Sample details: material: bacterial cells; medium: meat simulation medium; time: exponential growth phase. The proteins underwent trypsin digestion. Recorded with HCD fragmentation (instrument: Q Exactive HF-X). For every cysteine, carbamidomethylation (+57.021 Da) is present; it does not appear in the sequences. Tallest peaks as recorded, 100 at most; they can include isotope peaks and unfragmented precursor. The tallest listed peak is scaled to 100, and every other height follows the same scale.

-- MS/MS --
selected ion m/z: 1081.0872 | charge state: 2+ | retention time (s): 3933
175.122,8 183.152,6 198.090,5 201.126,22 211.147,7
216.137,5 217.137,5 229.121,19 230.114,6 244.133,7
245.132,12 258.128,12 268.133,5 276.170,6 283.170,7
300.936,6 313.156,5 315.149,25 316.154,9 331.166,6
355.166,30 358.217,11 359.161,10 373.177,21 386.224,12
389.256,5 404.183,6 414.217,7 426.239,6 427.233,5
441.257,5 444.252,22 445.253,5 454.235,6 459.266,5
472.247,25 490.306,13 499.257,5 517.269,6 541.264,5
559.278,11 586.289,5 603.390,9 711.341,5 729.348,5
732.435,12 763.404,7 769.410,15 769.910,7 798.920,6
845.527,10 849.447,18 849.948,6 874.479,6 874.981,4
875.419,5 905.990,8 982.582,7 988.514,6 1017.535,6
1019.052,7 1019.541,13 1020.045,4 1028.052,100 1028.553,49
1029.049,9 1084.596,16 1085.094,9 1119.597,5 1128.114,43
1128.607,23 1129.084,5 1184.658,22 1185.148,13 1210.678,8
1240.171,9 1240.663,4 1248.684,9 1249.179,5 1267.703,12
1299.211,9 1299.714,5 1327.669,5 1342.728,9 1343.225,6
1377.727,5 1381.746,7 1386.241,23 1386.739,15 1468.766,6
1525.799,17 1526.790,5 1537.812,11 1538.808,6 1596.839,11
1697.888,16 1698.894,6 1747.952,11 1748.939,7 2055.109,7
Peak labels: 1017.535: y10+, 1327.669: y12+ +FY, 1537.812: y14+ +PI, 769.410: y14++, 1747.952: y16+ +PL, 874.479: y16++, 258.128: b2+ +AW, 315.149: b3+ +G, 414.217: b4+ +V, 386.224: a4+, 316.154: b3+ iso1, 769.910: y14++ iso1, 874.981: y16++ iso1, 1538.808: y14+ iso1
Rank 1: AWGVPLPIFYGENGDAIITK [probable]
PTMs: none; Monoisotopic mass: 2160.1255 Da; Precursor error: +15.9 ppm; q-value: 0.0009; Protein: Isoleucine--tRNA ligase (ileS, A0A1D2JR27); Location: 456-475; Measured neutral mass: 2160.160 Da; Stretches of unproven order: A1-W2, P5-L6, P7-I8, F9-Y10, G11-K20